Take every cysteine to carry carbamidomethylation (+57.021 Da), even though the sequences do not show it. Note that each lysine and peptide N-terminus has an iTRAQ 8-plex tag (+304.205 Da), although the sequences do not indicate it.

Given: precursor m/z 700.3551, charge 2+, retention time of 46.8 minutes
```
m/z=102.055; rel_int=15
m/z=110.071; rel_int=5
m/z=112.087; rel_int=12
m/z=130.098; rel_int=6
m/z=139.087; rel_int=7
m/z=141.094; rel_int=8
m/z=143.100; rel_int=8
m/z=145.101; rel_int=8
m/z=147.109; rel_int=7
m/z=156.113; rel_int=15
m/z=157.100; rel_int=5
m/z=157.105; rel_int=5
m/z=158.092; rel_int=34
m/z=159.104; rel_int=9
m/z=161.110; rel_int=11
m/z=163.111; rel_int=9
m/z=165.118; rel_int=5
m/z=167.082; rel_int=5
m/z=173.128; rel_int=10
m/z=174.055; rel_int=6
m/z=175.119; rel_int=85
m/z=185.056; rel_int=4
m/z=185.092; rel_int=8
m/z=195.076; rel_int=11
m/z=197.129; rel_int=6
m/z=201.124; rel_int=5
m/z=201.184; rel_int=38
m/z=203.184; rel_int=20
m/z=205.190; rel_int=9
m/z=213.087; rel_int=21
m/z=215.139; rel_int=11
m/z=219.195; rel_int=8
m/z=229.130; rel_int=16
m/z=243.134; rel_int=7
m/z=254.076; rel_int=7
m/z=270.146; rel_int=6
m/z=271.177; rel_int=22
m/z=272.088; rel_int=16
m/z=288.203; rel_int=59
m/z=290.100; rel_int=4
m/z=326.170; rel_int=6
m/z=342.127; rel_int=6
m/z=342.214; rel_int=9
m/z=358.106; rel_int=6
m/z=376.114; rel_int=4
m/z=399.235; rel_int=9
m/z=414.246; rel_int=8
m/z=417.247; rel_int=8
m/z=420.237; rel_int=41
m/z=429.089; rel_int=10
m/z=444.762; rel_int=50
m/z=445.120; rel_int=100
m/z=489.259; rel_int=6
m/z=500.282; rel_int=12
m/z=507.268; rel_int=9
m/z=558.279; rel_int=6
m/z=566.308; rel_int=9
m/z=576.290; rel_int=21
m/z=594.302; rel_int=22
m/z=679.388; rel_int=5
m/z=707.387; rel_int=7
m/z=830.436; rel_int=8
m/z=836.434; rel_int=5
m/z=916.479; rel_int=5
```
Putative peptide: DSSIEM(ox)ELR
Certainty: almost certain
Alternative assignments: none
Molecular formula: C50[13C]7H98N15[15N]O22S | Monoisotopic mass: 1398.6967 Da | Intensity explained: 42% | Bond coverage: 8 of 8 | Neutral mass: 1398.696 Da
Matched peaks:
102.055,E immonium
112.087,R-NH3 immonium
157.105,y1-H2O
158.092,y1-NH3
175.119,y1
271.177,y2-NH3
288.203,y2
399.235,y3-H2O
417.247,y3
420.237,b1
489.259,b2-H2O
500.282,y4-CH4SO
507.268,b2
566.308,a3
576.290,b3-H2O
594.302,b3
679.388,a4
707.387,b4
836.434,b5
916.479,y8-CH4SO

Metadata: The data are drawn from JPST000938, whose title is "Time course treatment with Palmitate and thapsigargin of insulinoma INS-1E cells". The sample analysed here came from Rattus rattus. Enzyme: trypsin. Mass spectrometer LTQ Orbitrap Velos, fragmentation HCD.